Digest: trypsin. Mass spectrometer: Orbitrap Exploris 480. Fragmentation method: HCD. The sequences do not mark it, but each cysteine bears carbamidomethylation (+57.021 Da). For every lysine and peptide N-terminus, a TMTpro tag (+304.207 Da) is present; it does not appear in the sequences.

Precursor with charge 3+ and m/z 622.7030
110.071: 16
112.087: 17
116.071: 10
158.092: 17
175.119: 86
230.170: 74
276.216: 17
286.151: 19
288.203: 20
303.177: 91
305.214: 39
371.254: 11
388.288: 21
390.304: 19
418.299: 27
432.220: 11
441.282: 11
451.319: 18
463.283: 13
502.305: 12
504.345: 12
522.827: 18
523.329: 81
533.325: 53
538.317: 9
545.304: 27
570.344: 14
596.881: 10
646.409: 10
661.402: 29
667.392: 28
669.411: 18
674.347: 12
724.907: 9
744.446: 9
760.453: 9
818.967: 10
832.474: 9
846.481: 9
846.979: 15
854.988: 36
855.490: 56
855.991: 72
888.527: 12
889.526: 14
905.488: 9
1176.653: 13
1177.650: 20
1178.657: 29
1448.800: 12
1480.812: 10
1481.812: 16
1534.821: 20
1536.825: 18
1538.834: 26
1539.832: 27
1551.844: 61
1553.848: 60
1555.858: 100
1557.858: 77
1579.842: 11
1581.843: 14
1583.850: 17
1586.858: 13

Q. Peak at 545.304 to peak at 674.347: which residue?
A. Between the peaks lies a gap of 129.043, matching glutamate (E), for which the residue mass is 129.043.

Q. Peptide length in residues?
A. 10 residues long.

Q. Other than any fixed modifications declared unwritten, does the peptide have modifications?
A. No modification to report.

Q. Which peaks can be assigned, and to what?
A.
  175.12 y1 +R
  303.18 y2 +Q
  432.22 y3 +E
  545.30 y4 +I
  674.35 y5 +E
  667.39 y8^2 +INK
  1448.80 y9 +D
  724.91 y9^2
  418.30 b1 +I
  533.33 b2 +D
  646.41 b3 +I
  760.45 b4 +N
  596.88 b5^2 +K
  661.40 b6^2 +E
  158.09 y1-17
  286.15 y2-17
  390.30 a1
  112.09 immonium R-17
  305.21 whole tag

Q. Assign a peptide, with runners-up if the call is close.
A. IDINKEIEQR
Confidence: confident
Close rivals: none in contention